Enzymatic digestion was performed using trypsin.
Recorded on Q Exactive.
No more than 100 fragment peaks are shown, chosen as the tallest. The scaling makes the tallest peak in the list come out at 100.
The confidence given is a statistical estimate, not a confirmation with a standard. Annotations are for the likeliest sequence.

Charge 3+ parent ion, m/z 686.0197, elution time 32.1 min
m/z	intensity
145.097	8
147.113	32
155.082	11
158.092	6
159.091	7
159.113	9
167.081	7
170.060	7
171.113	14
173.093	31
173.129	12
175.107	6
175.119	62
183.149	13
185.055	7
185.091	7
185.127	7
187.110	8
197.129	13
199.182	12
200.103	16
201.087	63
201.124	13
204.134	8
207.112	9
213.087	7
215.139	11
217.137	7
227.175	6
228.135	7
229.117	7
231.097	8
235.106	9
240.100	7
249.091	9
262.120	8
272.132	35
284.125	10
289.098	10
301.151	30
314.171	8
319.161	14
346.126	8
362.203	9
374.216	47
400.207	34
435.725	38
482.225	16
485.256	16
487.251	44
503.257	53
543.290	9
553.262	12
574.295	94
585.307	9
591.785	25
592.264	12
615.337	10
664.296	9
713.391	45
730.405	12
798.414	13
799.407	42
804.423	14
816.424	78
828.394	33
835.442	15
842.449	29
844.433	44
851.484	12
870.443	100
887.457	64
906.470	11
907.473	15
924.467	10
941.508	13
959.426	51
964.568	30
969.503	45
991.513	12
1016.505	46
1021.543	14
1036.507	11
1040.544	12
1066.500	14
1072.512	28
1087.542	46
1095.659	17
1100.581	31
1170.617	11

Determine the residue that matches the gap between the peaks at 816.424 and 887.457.
The interval measures 71.033 and matches alanine (A), residue mass 71.037.

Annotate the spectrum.
- 870.44: b9+
- 574.30: y5+
- 816.42: y7+
- 887.46: y8+
- 201.09: int. AE
- 175.12: y1+
- 503.26: y4+
- 374.22: y3+
- 1016.51: y9+
- 1087.54: y10+
- 969.50: b10+
- 799.41: b8+
- 435.73: b9++
- 400.21: b8++
- 173.09: int. AE-CO
- 842.45: a9+
- 485.26: b10++
- 200.10: int. AQ
- 171.11: int. LG
- 201.12: int. DL-CO
- 798.41: y7-H2O+
- 1040.54: b11+
- 585.31: b12++
- 543.29: b5+
- 314.17: int. AEL
- 185.13: int. LA
- 228.14: int. GAV
- 229.12: int. DL
- 158.09: y1-NH3+

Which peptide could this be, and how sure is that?
TRDLGAQGAVAEAELAEAQR, 0.99

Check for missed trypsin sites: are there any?
n = 1; after R2.

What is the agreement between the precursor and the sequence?
Taking 686.0188 as the calculated m/z, the error equals +1.3 ppm.